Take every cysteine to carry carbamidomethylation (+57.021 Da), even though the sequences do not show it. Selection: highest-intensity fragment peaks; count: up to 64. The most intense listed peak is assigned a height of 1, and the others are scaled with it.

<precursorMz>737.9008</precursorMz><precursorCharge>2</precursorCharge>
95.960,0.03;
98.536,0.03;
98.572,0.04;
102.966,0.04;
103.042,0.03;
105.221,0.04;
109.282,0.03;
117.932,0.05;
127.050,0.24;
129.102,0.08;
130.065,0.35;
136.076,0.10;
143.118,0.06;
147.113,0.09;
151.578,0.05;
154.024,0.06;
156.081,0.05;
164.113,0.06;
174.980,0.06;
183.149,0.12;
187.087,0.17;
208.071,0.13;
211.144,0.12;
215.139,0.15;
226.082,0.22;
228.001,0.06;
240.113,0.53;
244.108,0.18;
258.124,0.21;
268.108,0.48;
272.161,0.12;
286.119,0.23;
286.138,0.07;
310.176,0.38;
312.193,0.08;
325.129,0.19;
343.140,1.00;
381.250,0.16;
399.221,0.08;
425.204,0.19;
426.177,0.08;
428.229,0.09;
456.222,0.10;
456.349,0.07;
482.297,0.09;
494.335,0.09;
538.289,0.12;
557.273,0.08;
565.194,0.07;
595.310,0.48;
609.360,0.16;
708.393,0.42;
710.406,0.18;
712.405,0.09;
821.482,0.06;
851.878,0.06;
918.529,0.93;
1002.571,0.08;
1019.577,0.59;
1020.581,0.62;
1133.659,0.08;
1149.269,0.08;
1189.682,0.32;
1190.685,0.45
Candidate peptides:
  [Acetyl]-GWGITPIIGIDYK [likely]
Explained peaks: 343.140 b3 | 918.529 y8 | 1020.581 y9 iso1 | 1019.577 y9 | 268.108 b2-18 | 595.310 y5 | 1190.685 y11 iso1 | 708.393 y6 | 310.176 y2 | 1189.682 y11 | 286.119 b2 | 258.124 a2 | 425.204 y3 | 325.129 b3-18 | 244.108 internal WG | 609.360 internal PIIGID | 381.250 internal PIIG | 215.139 internal IT | 272.161 internal GIT | 183.149 internal PI-28 | 538.289 y4 | 211.144 internal PI | 456.222 b4 | 136.076 imm. Y | 428.229 a4 | 147.113 y1 | 494.335 internal PIIGI | 312.193 internal ITP | 557.273 b5 | 399.221 internal IGID | 129.102 y1-18 | 286.138 internal GID | 821.482 y7

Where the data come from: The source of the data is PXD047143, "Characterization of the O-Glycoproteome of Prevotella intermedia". Sample from Prevotella intermedia ATCC 25611 = DSM 20706. Sample details: strain: ATCC 25611. The peptides result from digestion with trypsin. The peptides were measured on Orbitrap Fusion Lumos.